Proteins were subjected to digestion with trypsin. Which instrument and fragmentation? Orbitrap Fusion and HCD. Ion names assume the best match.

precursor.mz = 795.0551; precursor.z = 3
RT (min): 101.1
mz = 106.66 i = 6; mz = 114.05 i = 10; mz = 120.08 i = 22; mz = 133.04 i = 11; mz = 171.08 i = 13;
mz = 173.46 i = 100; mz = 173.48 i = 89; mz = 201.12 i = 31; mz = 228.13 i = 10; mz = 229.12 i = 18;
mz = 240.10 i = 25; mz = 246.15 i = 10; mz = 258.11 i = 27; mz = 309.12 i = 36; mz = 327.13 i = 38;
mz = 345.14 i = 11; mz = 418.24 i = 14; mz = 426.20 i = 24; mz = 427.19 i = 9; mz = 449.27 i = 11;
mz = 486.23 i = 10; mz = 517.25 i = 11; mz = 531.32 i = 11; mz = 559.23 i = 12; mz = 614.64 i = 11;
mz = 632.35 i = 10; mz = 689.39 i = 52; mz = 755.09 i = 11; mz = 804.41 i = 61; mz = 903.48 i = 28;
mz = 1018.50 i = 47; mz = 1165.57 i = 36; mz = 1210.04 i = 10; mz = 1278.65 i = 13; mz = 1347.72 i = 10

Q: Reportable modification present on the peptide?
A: Yes, the peptide carries acetylation on the N-terminus and carbamidomethylation on C11.

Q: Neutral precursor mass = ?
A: Neutral mass: 2382.143 Da; formula: (m/z − 1.00728) × 3.

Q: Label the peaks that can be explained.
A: 246.15: y2 +AR, 418.24: y4 +TA, 531.32: y5 +L, 689.39: y7 +GT, 804.41: y8 +D, 903.48: y9 +V, 1018.50: y10 +D, 1165.57: y11 +F, 1278.65: y12 +L, 114.05: b1 +(ac)-A, 171.08: b2 +G, 258.11: b3 +S, 345.14: b4 +S, 559.23: b6 +VD, 240.10: b3-H2O, 327.13: b4-H2O, 426.20: b5-H2O, 120.08: imm(F), 133.04: imm(C(cam))

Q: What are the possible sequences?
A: (ac)-AGSSVDATTLC(cam)LFDVDGTLTAAR
Conf.: very high

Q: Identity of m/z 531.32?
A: Ion y5 is the peak at m/z 531.32: the last 5 residues (LTAAR), charge 1+.